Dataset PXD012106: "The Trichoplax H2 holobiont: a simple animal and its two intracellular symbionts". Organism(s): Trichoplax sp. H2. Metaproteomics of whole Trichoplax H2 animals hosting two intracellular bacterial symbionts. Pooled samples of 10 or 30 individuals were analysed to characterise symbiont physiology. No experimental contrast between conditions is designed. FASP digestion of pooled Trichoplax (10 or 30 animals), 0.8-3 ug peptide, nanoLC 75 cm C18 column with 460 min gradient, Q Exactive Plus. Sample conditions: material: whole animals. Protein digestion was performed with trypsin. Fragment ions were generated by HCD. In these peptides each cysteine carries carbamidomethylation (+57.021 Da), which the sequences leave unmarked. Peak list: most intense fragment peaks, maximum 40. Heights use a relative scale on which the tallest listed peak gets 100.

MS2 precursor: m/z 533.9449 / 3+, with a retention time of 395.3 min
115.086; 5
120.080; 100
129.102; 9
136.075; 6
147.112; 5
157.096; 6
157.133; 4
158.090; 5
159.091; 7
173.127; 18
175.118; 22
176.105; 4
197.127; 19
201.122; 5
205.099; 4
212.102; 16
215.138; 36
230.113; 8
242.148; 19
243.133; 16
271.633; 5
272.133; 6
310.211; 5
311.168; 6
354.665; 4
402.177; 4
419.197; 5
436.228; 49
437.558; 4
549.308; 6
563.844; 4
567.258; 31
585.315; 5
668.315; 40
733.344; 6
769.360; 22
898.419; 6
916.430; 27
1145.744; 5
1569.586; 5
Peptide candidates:
* EIIQTVFTTMFNR | 99%
Chemical formula: C72H114N18O21S; Bonds covered: 6 of 12; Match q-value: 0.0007; Measured neutral mass: 1598.813 Da
Interpreted peaks: 120.080 imm F | 158.090 y(1)-NH3 | 173.127 int. TV-CO | 175.118 y(1) | 201.122 int. TV | 212.102 int. QT-H2O | 215.138 a(2) | 230.113 int. QT | 242.148 int. IQ | 243.133 b(2) | 272.133 y(2)-NH3 | 419.197 y(3)-NH3 | 436.228 y(3) | 668.315 y(5) | 769.360 y(6) | 898.419 y(7)-H2O | 916.430 y(7)